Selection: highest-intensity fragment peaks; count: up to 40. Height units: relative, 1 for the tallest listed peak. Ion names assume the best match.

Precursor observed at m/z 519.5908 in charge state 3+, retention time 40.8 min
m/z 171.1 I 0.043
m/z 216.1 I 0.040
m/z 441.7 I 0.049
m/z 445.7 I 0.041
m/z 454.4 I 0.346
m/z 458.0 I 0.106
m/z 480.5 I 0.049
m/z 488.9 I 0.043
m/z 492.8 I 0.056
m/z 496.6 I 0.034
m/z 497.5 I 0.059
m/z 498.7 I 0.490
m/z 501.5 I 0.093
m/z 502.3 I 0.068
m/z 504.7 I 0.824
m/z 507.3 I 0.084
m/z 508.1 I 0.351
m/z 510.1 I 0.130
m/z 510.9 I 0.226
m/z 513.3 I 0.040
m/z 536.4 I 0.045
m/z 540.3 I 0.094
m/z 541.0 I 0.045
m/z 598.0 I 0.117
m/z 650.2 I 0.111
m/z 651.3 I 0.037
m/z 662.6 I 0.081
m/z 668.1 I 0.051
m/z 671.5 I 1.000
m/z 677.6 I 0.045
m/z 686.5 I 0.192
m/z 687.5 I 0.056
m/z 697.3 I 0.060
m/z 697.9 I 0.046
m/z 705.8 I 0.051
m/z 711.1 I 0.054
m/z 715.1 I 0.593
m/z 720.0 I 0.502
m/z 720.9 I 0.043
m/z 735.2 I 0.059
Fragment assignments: y(4) = 536.4, y(7)++ +KKD = 454.4, y(9)++ +GD = 540.3, y(10)++ +D = 598.0, y(11)++ +F = 671.5, y(12)++ +S = 715.1, b(2) +(cam)-AS = 216.1, b(6) = 650.2, y(11)-H2O++ = 662.6, a(5) = 507.3
Match: (cam)-ASFDGDKKDFLEK
Posterior probability: 0.80
Other contenders: nothing close
Observed mass: 1555.751 Da

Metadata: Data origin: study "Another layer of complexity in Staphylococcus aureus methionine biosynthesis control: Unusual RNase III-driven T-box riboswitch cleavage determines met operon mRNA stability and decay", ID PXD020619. The analysed material came from Staphylococcus aureus subsp. aureus str. Newman. Recorded for this sample: strain: Newman; material: cells; medium: chemically defined medium without methionine; treatment: methionine addition after methionine deprivation; dose: 10 mM methionine; time: 60 min after methionine addition; method: Orbitrap Elite, label-free. The proteins were cleaved with trypsin. Method used for fragmentation: CID. The fragment scans are low resolution (about ±0.5 m/z).